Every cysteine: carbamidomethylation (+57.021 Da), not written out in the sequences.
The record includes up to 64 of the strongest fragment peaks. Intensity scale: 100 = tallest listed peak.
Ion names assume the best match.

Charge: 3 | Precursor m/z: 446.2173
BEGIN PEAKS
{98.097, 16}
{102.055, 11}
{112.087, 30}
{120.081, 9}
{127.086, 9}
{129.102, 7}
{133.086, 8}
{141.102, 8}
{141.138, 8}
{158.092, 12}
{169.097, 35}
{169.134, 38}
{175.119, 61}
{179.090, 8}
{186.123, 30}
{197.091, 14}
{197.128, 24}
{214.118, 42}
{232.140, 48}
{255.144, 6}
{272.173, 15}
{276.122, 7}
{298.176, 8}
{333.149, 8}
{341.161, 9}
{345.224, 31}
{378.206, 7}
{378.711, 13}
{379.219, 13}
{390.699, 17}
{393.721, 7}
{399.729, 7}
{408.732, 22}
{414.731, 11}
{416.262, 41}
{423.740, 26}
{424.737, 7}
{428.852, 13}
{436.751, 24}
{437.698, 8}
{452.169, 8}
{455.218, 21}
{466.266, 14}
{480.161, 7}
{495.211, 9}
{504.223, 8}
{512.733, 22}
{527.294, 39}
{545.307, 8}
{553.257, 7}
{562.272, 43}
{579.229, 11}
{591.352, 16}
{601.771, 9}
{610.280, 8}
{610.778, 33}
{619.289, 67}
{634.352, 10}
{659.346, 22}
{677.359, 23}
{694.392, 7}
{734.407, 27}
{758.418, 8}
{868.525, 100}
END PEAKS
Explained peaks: imm E at 102.055, imm R-NH3 at 112.087, y1-NH3 at 158.092, y1 at 175.119, a2 at 186.123, b2-NH3 at 197.091, b2 at 214.118, y2 at 232.140, y3 at 345.224, y4 at 416.262, y9^2+ at 455.218, y10-NH3^2+ at 504.223, y10^2+ at 512.733, y5-H2O at 527.294, y5 at 545.307, y11-H2O^2+ at 553.257, y11^2+ at 562.272, y12-H2O^2+ at 610.280, y12-NH3^2+ at 610.778, y12^2+ at 619.289, y7 at 659.346, y8 at 758.418
Putative peptide: VNVDEVGGEALGR plus a sodium ion in place of a proton (+21.982 Da), site not determined
Probability correct: 90%
Runners-up: none
Precursor neutral mass: 1335.630 Da

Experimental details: Digestion was done with trypsin. The measurements used Q Exactive HF as the mass spectrometer and HCD for fragmentation.